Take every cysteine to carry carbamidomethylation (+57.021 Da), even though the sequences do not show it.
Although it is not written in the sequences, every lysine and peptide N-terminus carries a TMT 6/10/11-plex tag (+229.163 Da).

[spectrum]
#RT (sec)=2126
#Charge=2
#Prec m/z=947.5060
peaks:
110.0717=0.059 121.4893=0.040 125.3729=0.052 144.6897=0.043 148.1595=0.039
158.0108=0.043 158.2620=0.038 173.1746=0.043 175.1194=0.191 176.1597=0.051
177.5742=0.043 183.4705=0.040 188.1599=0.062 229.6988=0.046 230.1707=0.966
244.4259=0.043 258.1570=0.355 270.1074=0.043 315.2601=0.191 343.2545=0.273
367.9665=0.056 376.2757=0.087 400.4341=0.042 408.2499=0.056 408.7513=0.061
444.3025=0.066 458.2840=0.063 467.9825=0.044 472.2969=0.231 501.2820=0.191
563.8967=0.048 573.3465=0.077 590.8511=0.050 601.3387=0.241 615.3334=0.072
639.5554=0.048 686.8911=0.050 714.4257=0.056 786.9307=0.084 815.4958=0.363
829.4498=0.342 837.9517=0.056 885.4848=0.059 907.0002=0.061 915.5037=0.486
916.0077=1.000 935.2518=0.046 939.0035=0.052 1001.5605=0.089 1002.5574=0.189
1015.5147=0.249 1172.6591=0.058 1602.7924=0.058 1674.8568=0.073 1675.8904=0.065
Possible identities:
1) LEELDADKAEM(ox)R (confidence 0.99)
Formula: C74[13C]8H138N18[15N]2O28S
Theoretical neutral mass: 1892.9919 Da
Precursor error: +2.9 ppm
Cleavages seen: 9 of 11
Taxon: Mus musculus
Explained peaks: y1 175.12; whole tag 230.17; y2-64 258.16; a1 315.26; b1 343.25; a2 444.30; b2 472.30; a3 573.35; b3 601.34; b8^2 686.89; b4 714.43; b10^2 786.93; y5-64 815.50; b5 829.45; precursor-64^2 915.50; precursor-64^2 13C 916.01; y7-64 1001.56; b7 1015.51

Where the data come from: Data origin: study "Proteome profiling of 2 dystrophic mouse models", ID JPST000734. The sample is from Mus musculus. Sample details: strain: C57BL/6 background; material: tibialis anterior muscle; health: mixed: healthy and Duchenne muscular dystrophy models; time: 80 weeks of age; multiplexed genotypes: wild type, mdx, mdx52 (3 mice each); fraction: IEF fraction 27. The protein sample was treated with trypsin for digestion. Acquisition details: instrument Q Exactive, fragmentation HCD.